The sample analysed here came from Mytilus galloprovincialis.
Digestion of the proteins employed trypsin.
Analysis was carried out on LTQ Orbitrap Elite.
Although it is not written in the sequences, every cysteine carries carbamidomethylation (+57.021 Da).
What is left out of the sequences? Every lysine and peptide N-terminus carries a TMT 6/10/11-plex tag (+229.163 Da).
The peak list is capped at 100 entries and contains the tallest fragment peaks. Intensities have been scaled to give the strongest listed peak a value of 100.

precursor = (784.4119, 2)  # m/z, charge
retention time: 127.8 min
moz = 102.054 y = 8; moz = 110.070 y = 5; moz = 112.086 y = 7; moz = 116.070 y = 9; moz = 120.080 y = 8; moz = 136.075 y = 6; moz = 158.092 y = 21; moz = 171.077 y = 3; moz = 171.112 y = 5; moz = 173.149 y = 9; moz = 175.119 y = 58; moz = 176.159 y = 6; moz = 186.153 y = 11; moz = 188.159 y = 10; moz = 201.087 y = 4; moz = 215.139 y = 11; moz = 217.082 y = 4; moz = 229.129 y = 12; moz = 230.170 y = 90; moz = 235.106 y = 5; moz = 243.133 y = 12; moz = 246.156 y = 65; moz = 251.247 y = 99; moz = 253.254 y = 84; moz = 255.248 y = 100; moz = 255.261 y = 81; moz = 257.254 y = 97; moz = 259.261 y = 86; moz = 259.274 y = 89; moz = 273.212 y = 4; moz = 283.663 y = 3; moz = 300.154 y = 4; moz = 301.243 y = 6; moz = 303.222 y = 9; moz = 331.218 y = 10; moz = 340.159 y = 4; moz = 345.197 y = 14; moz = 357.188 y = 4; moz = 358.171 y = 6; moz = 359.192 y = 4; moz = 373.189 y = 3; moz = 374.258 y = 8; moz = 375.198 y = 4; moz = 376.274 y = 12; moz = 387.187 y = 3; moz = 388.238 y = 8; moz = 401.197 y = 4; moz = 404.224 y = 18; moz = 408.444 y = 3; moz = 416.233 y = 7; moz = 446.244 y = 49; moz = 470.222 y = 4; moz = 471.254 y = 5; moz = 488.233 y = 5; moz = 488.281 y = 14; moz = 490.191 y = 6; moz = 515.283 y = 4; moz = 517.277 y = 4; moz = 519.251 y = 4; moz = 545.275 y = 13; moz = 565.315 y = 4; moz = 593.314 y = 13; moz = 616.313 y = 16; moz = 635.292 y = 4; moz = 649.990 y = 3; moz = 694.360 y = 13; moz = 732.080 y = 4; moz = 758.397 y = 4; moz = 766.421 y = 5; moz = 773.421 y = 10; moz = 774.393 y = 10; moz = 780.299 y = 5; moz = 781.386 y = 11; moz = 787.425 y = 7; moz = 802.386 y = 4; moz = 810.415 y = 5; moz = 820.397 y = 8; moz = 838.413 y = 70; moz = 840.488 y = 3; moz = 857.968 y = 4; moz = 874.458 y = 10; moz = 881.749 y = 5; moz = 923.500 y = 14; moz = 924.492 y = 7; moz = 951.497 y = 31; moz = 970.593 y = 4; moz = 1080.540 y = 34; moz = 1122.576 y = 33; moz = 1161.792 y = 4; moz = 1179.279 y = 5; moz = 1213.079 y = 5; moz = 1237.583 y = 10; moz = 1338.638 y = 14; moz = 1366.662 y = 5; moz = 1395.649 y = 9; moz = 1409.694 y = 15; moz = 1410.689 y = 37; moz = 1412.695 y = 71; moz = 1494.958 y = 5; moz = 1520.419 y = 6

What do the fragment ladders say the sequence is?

With m/z 784.4119 and charge 2+, the precursor has a neutral mass of 1566.809 Da.

y ladder from the C-terminus, baseline water + proton = 19.018:
y1 175.119: +156.101 = R
y2 246.156: +71.037 = A
y3 375.198: +129.042 = E
y4 488.281: +113.083 = L/I
y ion 787.425: +299.144 = tentatively L/I + W, order unknown
y ion 874.458: +87.033 = S
y ion 1122.576: +248.118 = tentatively F + T, order unknown
MH+ exceeds the last y ion by 445.24, corresponding to tentatively D + T, or E + S, after taking off the terminal +229.16, order unknown

The b-ion series, read from the N-terminus, with a start of 1.007 (one proton):
b1 331.218: +330.211 = T with the terminal +229.16
b2 446.244: +115.026 = D
b3 593.314: +147.070 = F
b4 694.360: +101.046 = T
b5 781.386: +87.026 = S
b6 838.413: +57.027 = G
b7 951.497: +113.084 = L/I
b8 1080.540: +129.043 = E

Match = TDFTSGIELEAR, mass (calc.) = 1566.809 Da. These steps cannot tell L from I.

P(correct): 0.99
Peak annotations: y1 = 175.119, y2 = 246.156, y3 = 375.198, y4 = 488.281, y7 = 787.425, y8 = 874.458, y10 = 1122.576, b1 = 331.218, b2 = 446.244, b3 = 593.314, b4 = 694.360, b5 = 781.386, b6 = 838.413, b7 = 951.497, b8 = 1080.540, y1-NH3 = 158.092, y2-NH3 = 229.129, y3-H2O = 357.188, y3-NH3 = 358.171, y4-NH3 = 471.254, b6-H2O = 820.397, a1 = 303.222, a3 = 565.315, a6 = 810.415, a7 = 923.500, internal GIE = 300.154, internal TSGI = 359.192, internal SGIE = 387.187, imm E = 102.054, imm R-NH3 = 112.086, imm F = 120.080, tag ion = 230.170